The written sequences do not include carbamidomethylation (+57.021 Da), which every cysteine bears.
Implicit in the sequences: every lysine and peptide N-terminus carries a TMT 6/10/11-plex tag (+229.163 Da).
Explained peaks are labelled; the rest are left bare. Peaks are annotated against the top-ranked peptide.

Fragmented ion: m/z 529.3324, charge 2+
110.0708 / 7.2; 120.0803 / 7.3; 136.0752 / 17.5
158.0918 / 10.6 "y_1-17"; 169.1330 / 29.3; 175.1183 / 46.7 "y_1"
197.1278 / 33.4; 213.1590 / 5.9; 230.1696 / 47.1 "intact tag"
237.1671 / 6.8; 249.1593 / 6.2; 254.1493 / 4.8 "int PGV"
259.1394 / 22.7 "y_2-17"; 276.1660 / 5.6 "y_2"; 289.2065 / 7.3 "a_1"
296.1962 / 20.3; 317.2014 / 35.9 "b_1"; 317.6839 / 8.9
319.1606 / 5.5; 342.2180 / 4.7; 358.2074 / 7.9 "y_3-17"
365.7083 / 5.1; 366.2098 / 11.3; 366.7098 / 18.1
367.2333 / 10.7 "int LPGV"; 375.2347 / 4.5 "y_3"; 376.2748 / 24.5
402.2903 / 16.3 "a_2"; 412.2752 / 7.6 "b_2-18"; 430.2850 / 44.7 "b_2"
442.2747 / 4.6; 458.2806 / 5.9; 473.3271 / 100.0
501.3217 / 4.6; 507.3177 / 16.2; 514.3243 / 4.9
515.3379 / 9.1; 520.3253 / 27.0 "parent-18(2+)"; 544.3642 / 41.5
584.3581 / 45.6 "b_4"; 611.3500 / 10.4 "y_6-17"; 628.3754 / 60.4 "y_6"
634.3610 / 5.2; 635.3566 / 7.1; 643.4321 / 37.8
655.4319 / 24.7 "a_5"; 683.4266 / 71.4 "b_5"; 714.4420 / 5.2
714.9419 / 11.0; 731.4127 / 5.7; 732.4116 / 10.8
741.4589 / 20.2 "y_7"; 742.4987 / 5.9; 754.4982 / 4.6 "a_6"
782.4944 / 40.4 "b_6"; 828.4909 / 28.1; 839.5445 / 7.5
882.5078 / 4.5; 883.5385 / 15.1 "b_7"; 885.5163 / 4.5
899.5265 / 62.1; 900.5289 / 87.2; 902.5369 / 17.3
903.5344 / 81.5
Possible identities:
#1 SLPGVVTR (confidence 0.99)
Mods: only the fixed ones
Formula: C44[13C]4H85N12[15N]O13
Share of listed intensity explained: 43%
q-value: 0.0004
Protein's organism: Felis catus

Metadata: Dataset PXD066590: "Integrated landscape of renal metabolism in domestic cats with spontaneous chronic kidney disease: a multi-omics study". The origin of the sample is Felis catus. Recorded for this sample: material: kidney cortex. Proteolysis was carried out with trypsin. Measurements were performed with Orbitrap Fusion Lumos as the instrument.